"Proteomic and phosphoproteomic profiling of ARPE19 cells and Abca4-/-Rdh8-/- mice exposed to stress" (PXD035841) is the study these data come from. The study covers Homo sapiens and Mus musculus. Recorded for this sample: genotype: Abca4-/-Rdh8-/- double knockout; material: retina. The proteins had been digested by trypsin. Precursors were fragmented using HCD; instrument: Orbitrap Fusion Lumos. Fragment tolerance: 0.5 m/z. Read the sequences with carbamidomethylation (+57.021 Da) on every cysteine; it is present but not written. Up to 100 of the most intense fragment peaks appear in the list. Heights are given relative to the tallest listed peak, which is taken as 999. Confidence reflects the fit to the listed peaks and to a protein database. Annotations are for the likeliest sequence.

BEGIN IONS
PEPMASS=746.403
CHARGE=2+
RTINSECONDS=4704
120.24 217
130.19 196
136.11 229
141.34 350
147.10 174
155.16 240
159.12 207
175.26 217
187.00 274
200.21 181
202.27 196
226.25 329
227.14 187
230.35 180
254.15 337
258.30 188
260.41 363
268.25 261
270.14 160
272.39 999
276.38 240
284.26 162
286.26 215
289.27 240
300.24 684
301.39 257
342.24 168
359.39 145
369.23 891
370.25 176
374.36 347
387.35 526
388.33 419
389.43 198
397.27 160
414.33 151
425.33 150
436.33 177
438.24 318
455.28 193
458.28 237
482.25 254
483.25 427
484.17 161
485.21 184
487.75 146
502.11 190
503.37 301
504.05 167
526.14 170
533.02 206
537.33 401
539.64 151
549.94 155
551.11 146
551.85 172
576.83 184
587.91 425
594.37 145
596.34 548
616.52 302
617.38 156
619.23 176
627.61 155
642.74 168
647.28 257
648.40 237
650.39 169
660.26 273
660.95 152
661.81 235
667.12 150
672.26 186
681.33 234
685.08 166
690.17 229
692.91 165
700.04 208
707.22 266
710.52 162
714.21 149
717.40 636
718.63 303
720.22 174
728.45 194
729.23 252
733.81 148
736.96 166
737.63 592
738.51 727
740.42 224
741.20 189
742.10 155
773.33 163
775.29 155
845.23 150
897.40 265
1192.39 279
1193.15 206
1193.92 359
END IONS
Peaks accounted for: imm. F = 120.24 | imm. W = 159.12 | y1 = 175.26 | a2 = 272.39 | y2 = 289.27 | b2 = 300.24 | a3 or y6(2+) = 359.39 | b3-H2O = 369.23 | b3-H2O isotope = 370.25 | b3 = 387.35 | b4-H2O = 482.25 | y4 = 503.37 | y5 = 616.52 | y5 isotope = 617.38 | b5 = 647.28 | y11(2+) = 690.17 | y6 = 717.40 | prec-H2O(2+) = 737.63
Top candidate: LWSLFQTLDVNR
Match confidence: near certain
Mods: none
Chemical formula: C69H106N18O19
Calculated monoisotopic mass: 1490.7882 Da
Intensity explained: 27%
Bonds covered: 9 of 11
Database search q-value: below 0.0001
Neutral mass: 1490.791 Da
Order not fixed by the main ion series: L4-F5, D9-V10